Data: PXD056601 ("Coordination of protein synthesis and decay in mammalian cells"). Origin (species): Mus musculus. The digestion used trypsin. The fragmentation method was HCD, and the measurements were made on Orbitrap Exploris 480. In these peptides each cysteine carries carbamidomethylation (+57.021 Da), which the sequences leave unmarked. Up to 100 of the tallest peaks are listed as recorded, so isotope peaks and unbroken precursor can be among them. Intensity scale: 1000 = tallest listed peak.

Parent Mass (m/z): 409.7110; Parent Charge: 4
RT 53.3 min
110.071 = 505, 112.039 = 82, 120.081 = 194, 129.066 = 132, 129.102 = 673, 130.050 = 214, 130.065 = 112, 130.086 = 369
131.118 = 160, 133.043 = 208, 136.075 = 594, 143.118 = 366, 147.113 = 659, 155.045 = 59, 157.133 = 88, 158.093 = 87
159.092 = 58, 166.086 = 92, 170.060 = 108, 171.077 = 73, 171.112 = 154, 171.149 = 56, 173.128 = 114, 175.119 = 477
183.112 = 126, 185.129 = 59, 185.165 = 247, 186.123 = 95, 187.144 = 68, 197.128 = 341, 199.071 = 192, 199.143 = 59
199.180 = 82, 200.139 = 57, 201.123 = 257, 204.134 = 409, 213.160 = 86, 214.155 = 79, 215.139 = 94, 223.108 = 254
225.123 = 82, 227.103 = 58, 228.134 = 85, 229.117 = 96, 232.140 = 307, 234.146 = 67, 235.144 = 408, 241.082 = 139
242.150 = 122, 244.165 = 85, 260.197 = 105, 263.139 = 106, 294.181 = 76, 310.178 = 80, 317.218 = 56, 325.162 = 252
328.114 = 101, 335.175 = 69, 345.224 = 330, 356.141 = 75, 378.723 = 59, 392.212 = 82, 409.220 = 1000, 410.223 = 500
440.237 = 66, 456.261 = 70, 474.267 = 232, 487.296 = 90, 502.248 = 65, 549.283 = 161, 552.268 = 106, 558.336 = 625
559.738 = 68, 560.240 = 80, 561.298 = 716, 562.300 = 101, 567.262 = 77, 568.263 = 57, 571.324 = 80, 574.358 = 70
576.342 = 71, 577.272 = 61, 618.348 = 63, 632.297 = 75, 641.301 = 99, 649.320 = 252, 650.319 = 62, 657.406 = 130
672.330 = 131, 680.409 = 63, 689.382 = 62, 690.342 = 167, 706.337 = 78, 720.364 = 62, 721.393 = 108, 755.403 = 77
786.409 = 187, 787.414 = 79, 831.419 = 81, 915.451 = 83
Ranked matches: {"LQICTQHHTEAIGK": "99%"}
Mods: only the fixed ones; Mass error: -3.0 ppm; Organism: Mus musculus; Precursor neutral mass: 1634.815 Da; Order taken from the database: L1-Q2, C4-H7, T9-A11
Fragment matches: Imm-H = 110.07 | y1-H2O+ = 129.10 | y1-NH3+ = 130.09 | Imm-C(cam) = 133.04 | y1+ = 147.11 | y2-H2O+ = 186.12 | y2+ = 204.13 | a2+ = 214.16 | b2-NH3+ = 225.12 | b2+ = 242.15 | y3+ = 317.22 | y9-NH3++ = 502.25 | y6+ = 618.35 | y11-H2O++ = 632.30 | y11++ = 641.30 | y7+ = 755.40